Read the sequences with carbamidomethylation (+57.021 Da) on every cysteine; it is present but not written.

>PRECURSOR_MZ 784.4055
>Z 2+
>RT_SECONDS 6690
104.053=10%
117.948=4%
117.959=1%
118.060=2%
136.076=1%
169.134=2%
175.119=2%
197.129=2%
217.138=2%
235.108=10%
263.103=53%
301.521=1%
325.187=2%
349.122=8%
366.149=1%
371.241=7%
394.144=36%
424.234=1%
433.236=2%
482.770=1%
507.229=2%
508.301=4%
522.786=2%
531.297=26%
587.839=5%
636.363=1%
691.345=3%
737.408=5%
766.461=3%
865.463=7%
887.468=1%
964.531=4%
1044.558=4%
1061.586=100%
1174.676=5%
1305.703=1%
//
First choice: DFMIPVQTQHPVR, 99%
Molecular formula: C70H110N20O19S
Calculated mass: 1566.7977 Da
Precursor error: -0.8 ppm
Intensity explained: 92%
Cleavages seen: 10 of 12
Observed mass: 1566.796 Da
Residues the ladder does not order: D1-F2, P11-V12
Labelled peaks: 104.053 is immonium M; 169.134 is int PV-CO; 175.119 is y1; 197.129 is int PV; 235.108 is a2; 263.103 is b2; 325.187 is int PVQ; 366.149 is a3; 371.241 is y3; 394.144 is b3; 424.234 is y7-H2O(2+); 433.236 is y7(2+); 482.770 is y8(2+); 507.229 is b4; 508.301 is y4; 522.786 is y9-NH3(2+); 531.297 is y9(2+); 587.839 is y10(2+); 636.363 is y5; 737.408 is y6; 865.463 is y7; 964.531 is y8; 1044.558 is y9-NH3; 1061.586 is y9; 1174.676 is y10; 1305.703 is y11

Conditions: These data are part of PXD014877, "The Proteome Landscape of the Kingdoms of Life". enzyme=trypsin. Fragment spectra were generated by HCD and measured on Q Exactive.